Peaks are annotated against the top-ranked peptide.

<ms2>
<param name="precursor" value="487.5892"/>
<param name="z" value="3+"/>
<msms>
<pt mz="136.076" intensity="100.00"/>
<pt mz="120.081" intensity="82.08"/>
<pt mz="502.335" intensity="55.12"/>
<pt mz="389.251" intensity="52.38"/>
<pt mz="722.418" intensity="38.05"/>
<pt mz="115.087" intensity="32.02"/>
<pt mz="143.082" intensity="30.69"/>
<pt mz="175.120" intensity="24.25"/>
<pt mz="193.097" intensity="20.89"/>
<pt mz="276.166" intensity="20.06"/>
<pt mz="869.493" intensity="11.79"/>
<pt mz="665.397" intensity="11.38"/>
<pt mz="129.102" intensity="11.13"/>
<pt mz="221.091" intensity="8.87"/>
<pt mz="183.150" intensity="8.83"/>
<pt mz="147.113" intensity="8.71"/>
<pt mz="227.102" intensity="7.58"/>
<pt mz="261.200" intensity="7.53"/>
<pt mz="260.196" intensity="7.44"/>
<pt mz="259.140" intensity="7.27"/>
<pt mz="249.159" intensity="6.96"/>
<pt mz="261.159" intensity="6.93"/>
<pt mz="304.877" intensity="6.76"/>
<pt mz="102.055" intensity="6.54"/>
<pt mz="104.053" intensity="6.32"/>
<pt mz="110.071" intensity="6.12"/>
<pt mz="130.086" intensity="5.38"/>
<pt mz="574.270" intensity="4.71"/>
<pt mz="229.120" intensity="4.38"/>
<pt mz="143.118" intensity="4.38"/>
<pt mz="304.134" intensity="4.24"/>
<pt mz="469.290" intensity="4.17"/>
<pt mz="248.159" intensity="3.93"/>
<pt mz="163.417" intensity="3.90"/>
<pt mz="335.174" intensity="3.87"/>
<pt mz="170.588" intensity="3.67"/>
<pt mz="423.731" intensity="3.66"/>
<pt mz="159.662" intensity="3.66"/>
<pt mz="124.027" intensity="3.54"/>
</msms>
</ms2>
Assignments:
115.087	a2
120.081	immonium F
136.076	immonium Y
143.082	b2
175.120	y1
193.097	int. GY-CO
221.091	int. GY
259.140	y2-NH3
276.166	y2
389.251	y3
502.335	y4
574.270	b7-H2O
665.397	y5
722.418	y6
869.493	y7
Top hit: AAAGYGTFGYLITR (confidence 0.99)
Chemical formula: C68H101N17O19 | Backbone bonds with an ion: 8 of 13 | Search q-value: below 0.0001 | Order not fixed by the main ion series: A3-T7

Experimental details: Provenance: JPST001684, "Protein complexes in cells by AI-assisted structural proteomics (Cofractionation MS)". Biological source: Bacillus subtilis subsp. subtilis str. 168. Sample details: strain: 168. Enzymatic digestion was performed using trypsin. Data were collected on Q Exactive.